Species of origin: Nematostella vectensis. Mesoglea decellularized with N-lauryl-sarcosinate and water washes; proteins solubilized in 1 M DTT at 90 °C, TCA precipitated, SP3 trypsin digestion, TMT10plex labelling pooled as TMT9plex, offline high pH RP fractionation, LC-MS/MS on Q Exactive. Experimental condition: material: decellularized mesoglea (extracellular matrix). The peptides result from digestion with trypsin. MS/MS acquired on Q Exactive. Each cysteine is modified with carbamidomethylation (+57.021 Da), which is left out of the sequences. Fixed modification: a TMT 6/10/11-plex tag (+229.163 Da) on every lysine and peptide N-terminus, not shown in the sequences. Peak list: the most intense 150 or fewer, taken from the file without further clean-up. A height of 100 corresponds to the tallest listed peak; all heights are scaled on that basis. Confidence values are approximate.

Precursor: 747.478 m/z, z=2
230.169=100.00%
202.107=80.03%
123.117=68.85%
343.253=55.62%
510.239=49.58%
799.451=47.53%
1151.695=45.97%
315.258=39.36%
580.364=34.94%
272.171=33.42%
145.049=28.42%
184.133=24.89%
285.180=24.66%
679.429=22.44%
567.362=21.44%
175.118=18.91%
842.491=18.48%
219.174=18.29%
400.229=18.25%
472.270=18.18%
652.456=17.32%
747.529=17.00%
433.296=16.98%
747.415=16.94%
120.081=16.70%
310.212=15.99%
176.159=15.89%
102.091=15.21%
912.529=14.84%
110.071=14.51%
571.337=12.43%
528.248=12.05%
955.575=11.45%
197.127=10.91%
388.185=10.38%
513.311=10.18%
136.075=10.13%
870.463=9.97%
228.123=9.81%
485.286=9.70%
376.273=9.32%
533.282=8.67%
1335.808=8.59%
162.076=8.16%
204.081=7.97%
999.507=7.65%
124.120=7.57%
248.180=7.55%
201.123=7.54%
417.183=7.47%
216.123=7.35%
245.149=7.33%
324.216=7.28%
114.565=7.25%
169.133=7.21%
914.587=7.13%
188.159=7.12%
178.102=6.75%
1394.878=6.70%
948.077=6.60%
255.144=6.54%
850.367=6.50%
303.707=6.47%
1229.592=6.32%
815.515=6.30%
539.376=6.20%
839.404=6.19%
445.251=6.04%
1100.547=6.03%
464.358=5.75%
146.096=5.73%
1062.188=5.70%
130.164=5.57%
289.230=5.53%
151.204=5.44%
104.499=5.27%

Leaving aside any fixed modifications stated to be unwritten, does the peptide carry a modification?
No, none.

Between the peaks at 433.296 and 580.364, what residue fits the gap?
Gap 147.068: phenylalanine (F), residue mass 147.068.

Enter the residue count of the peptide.
Number of residues: 9.

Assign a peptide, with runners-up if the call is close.
LPVLYVFGK
Reliability: 99%

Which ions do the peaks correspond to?
Imm-F = 120.081; Imm-Y = 136.075; tag ion = 230.169; internal PVL = 310.212; a1 = 315.258; b1 = 343.253; y1 = 376.273; y2 = 433.296; b3 = 539.376; y3 = 580.364; b4 = 652.456; y4 = 679.429; b5 = 815.515; y5 = 842.491; b6 = 914.587; y6 = 955.575; y8 = 1151.695

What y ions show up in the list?
y1, y2, y3, y4, y5, y6 and y8.

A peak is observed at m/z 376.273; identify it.
You are looking at y1 at m/z 376.273, which corresponds to the last residue (K), charge 1+.